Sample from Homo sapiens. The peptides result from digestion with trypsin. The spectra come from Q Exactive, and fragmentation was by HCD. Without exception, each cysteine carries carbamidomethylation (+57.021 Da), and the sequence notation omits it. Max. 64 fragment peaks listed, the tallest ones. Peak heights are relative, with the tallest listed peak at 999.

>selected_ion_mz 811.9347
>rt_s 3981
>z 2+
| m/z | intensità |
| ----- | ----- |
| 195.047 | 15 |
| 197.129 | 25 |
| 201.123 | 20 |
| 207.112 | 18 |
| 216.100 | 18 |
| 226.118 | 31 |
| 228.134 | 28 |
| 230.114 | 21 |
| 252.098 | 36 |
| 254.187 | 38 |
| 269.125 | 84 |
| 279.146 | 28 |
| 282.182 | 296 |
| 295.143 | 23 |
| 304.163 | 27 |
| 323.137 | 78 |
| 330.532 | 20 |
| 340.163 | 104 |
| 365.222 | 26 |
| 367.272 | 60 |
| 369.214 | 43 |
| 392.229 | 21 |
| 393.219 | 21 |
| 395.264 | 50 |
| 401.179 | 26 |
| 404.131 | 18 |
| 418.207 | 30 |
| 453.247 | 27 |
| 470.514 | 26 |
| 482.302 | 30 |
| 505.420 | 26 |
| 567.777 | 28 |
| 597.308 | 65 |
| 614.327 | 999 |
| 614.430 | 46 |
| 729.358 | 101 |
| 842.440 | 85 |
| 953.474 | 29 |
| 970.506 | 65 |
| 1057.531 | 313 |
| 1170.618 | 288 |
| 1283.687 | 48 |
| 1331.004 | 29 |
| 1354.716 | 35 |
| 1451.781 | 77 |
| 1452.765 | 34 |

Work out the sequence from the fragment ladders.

Converting the precursor at m/z 811.9347 (2+) to neutral mass gives 1621.855 Da.

For the y series, read from the C-terminus and start from water plus a proton (19.018):
y2 304.163: +285.145 = a gap that could be E + R, or V + W
y3 418.207: +114.044 = N
y5 614.327: +196.120 = a gap that could be P + V
y6 729.358: +115.031 = D
y7 842.440: +113.082 = L/I
y8 970.506: +128.066 = Q
y9 1057.531: +87.025 = S
y10 1170.618: +113.087 = L/I
y11 1283.687: +113.069 = L/I
y13 1451.781: +168.094 = a gap that could be A + P
What is left from the last y ion to MH+: 171.08 = a gap that could be G + N

b series from the N-terminal end, starting value H+ (1.007):
b2 269.125: +268.118 = a gap that could be H + M
b3 340.163: +71.038 = A
b4 453.247: +113.084 = L/I

Given the precursor mass, the b ion at 269.125 and the y ion at 1451.781 break bonds that are 97.04 apart: P

Putting the steps together: <gap 171.08>PALLSQLD<gap 196.120>N<gap 285.145>. This is not a full sequence. L = Leu or Ile.

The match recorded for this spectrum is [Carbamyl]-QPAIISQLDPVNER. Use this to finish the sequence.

[Carbamyl]-Q accounts for the 171.08 gap (calc. 171.064).
PV accounts for the 196.120 gap (calc. 196.121).
ER accounts for the 285.145 gap (calc. 285.144).
The whole peptide comes to 1621.842 Da, against 1621.855 measured.

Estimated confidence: fairly high, 90%
Peaks accounted for: PV internal (197.129); IS internal (201.123); SQ internal (216.100); b2-NH3 (252.098); b2 (269.125); PAI internal (282.182); y2 (304.163); b3-NH3 (323.137); b3 (340.163); PAII internal (395.264); y3-NH3 (401.179); y3 (418.207); b4 (453.247); PAIIS internal (482.302); y5-NH3 (597.308); y5 (614.327); y6 (729.358); y7 (842.440); y8-NH3 (953.474); y8 (970.506); y9 (1057.531); y10 (1170.618); y11 (1283.687); y13 (1451.781)